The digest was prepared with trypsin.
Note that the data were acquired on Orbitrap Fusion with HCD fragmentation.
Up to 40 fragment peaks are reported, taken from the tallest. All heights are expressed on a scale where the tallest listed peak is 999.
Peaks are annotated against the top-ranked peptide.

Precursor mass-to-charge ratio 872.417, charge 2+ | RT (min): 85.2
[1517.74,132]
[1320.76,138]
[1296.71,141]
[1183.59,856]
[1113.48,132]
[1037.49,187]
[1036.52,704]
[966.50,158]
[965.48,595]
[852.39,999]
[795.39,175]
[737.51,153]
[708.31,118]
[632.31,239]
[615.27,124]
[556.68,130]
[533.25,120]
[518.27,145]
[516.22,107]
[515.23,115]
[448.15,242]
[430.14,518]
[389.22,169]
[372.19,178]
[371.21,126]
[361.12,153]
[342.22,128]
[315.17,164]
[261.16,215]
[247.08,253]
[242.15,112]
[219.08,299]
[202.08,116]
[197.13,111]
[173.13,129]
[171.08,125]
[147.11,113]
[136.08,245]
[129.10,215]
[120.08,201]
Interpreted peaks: y_1 +K = 147.11 | y_2 +N = 261.16 | y_3 +Q = 389.22 | y_4 +E = 518.27 | y_5 +N = 632.31 | y_7 +GY = 852.39 | y_8 +L = 965.48 | y_9 +A = 1036.52 | y_10 +F = 1183.59 | b_2 +DM = 247.08 | b_3 +N = 361.12 | b_4 +S = 448.15 | b_6 +LF = 708.31 | y_1-H2O = 129.10 | y_3-H2O = 371.21 | y_3-NH3 = 372.19 | b_4-H2O = 430.14 | a_2 = 219.08 | NS internal = 202.08 | ALG internal = 242.15 | NSL internal = 315.17 | imm(F) = 120.08 | imm(Y) = 136.08
Best candidate: DMNSLFALGYNEQNK (near certain, 99%)
Modified residues: none
Molecular formula: C75H114N20O26S
Theoretical neutral mass: 1742.7934 Da
Matched intensity: 75%
Cleavages seen: 12 of 14
Observed mass: 1742.819 Da
Residues the ladder does not order: D1-M2, G9-Y10